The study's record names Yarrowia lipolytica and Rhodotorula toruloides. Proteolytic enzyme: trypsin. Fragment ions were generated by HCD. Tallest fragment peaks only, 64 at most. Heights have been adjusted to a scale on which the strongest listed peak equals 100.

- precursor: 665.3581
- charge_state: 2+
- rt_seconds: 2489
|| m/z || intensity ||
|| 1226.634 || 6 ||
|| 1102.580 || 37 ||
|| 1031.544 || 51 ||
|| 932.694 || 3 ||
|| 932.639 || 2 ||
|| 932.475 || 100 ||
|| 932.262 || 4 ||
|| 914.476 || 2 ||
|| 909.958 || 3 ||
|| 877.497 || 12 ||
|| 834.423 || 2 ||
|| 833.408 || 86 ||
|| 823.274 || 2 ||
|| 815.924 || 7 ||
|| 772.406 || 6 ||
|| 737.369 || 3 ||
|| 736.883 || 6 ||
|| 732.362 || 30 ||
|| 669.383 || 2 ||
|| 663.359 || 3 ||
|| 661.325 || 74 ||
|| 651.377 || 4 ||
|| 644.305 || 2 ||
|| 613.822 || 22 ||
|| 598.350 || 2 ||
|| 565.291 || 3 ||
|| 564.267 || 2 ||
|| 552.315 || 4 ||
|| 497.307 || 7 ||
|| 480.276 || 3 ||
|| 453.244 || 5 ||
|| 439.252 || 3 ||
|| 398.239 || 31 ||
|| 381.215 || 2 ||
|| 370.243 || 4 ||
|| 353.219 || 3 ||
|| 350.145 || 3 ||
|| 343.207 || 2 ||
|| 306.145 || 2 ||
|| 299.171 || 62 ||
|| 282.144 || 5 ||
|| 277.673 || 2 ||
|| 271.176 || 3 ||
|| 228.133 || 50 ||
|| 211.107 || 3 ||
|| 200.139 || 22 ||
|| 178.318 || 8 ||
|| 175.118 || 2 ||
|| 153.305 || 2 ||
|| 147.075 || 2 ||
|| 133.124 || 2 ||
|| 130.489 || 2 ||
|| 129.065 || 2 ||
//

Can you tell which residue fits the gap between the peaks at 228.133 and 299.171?
The gap comes to 71.038. The residue that fits is alanine (A), residue mass 71.037.

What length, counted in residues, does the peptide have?
Its length is 14 residues.

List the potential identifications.
#1 NLAVVTAPGSTGSR | very high

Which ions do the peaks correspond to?
175.118 y1 | 200.139 a2 | 211.107 b2-NH3 | 228.133 b2 | 271.176 a3 | 282.144 b3-NH3 | 299.171 b3 | 370.243 a4 | 381.215 b4-NH3 | 398.239 b4 | 480.276 b5-NH3 | 497.307 b5 | 564.267 y6 | 598.350 b6 | 651.377 b7-H2O | 661.325 y7 | 732.362 y8 | 833.408 y9 | 932.475 y10 | 1031.544 y11 | 1102.580 y12

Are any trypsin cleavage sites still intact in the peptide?
Missed sites: 0.

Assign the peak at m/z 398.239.
You are looking at b4 at m/z 398.239, which corresponds to the first 4 residues (NLAV), charge 1+.

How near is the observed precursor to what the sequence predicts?
The deviation from the calculated m/z of 665.3597 is -2.4 ppm.

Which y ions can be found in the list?
y1, y6, y7, y8, y9, y10, y11 and y12.